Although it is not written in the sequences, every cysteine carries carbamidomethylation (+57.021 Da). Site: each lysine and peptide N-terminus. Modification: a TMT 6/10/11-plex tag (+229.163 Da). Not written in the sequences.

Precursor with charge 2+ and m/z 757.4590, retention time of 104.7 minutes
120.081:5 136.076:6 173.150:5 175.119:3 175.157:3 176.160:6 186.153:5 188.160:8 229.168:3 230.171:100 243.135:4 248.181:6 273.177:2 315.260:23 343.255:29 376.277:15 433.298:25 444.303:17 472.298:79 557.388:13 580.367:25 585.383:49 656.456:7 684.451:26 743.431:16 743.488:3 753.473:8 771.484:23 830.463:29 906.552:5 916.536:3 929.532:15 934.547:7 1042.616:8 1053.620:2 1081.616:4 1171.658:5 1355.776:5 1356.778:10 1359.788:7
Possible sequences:
#1 LELVSYFGK	firm
Molecular formula: C67[13C]8H118N12[15N]2O18
Monoisotopic mass: 1512.8958 Da
Mass error: +5.1 ppm
Matched intensity: 90%
Backbone bonds with an ion: 8 of 8
Source protein: 2',3'-cyclic-nucleotide 3'-phosphodiesterase (Cnp, P16330)
Residues: 235-243
Neutral mass: 1512.903 Da
Residues whose order the peaks leave open: none
Matched peaks:
120.081 5 imm F
136.076 6 imm Y
173.150 5 unknown
175.119 3 unknown
175.157 3 unknown
176.160 6 unknown
186.153 5 unknown
188.160 8 unknown
229.168 3 unknown
230.171 100 tag ion
243.135 4 EL internal
248.181 6 unknown
273.177 2 unknown
315.260 23 a1
343.255 29 b1
376.277 15 y1
433.298 25 y2
444.303 17 a2
472.298 79 b2
557.388 13 a3
580.367 25 y3
585.383 49 b3
656.456 7 a4
684.451 26 b4
743.431 16 y4
743.488 3 a5
753.473 8 b5-H2O
771.484 23 b5
830.463 29 y5
906.552 5 a6
916.536 3 b6-H2O
929.532 15 y6
934.547 7 b6
1042.616 8 y7
1053.620 2 a7
1081.616 4 b7
1171.658 5 y8
1355.776 5 unknown
1356.778 10 unknown
1359.788 7 unknown

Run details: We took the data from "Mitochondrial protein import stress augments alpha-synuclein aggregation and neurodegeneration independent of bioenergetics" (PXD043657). The sample material stems from Mus musculus. Sample conditions: material: spinal cord, Triton X-100 insoluble fraction; extract: 0.5% Triton X-100 insoluble fraction. Digestion was done with trypsin. The experiment used Orbitrap Fusion Lumos as its mass spectrometer.